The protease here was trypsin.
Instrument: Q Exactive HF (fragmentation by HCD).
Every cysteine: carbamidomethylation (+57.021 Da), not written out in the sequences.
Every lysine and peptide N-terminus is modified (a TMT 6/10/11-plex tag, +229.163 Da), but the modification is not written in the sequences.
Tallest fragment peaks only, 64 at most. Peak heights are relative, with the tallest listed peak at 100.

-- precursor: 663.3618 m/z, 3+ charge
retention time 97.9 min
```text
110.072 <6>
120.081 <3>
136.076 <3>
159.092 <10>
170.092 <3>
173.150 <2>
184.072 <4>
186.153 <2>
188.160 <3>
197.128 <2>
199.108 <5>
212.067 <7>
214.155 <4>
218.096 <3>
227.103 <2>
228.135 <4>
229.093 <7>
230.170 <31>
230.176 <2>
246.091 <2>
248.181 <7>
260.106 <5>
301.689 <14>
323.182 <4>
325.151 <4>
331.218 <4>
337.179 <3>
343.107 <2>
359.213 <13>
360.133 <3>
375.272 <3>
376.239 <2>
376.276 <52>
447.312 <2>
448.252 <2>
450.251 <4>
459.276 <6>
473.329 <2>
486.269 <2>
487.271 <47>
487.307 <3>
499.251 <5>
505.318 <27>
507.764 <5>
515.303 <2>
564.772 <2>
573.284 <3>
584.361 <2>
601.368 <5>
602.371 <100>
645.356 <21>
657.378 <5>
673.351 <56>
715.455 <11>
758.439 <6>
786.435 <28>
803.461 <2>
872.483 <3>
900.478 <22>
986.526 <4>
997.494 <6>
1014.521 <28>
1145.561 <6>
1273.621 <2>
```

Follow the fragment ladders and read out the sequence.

The neutral mass is 1987.064 Da for the 3+ precursor at m/z 663.3618.

Here is the y series, read from the C-terminus and starting from water plus a proton (19.018):
y1 376.276: +357.258 = K(+229.16)
y2 505.318: +129.042 = E
y3 602.371: +97.053 = P
y4 715.455: +113.084 = L/I
Gap between the last y ion and the whole peptide (MH+): 1272.62 = an open gap

b series, read from the N-terminus, starting from a proton (1.007):
b1 359.213: +358.206 = E with the terminal +229.16
b2 487.271: +128.058 = Q
b3 673.351: +186.080 = W
b4 786.435: +113.084 = L/I
b5 900.478: +114.043 = N
b6 1014.521: +114.043 = N
b7 1145.561: +131.040 = M
b8 1273.621: +128.060 = Q

The peptide that matches is EQWLNNMQIPEK, with a calculated mass of 1987.060 Da. The steps do not tell L from I, so the letters chosen there are not shown by the ladders.

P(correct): 99%
What each peak is: 159.092 (imm. W); 199.108 (internal-PE-CO); 218.096 (internal-NM-CO); 227.103 (internal-PE); 228.135 (internal-LN); 229.093 (internal-NN); 230.170 (cleaved tag); 246.091 (internal-NM); 260.106 (internal-MQ); 301.689 (y3(2+)); 331.218 (a1); 359.213 (b1); 360.133 (internal-NNM); 376.276 (y1); 459.276 (a2); 487.271 (b2); 487.307 (y2-H2O); 505.318 (y2); 584.361 (y3-H2O); 602.371 (y3); 645.356 (a3); 673.351 (b3); 715.455 (y4); 758.439 (a4); 786.435 (b4); 872.483 (a5); 900.478 (b5); 986.526 (a6); 997.494 (b6-NH3); 1014.521 (b6); 1145.561 (b7); 1273.621 (b8)